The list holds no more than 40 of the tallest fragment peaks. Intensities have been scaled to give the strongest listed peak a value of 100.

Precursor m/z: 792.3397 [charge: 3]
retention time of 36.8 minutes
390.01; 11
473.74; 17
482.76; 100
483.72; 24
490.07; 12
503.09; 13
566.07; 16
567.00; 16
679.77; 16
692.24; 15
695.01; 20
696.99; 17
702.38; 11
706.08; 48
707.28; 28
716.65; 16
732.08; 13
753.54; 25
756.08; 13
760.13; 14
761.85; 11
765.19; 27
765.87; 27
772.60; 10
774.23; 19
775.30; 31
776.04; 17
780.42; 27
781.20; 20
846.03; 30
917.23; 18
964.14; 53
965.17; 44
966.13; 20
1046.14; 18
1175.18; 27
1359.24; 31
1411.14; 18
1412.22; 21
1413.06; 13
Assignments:
482.76  y9^2+
964.14  y9
706.08  b13^2+
846.03  b8
765.19  y14^2+
695.01  y6
1411.14  b13
696.99  b13-H2O^2+
566.07  y5
756.08  y14-H2O^2+
490.07  b4
Ranked matches:
  M[+15.9949]LNDGAVEYEDGTPATESQM[+15.9949]GK | 60%

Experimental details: Peptides were produced with trypsin as the protease. Ions fragmented via CID. The fragment scans are low resolution (about ±0.5 m/z).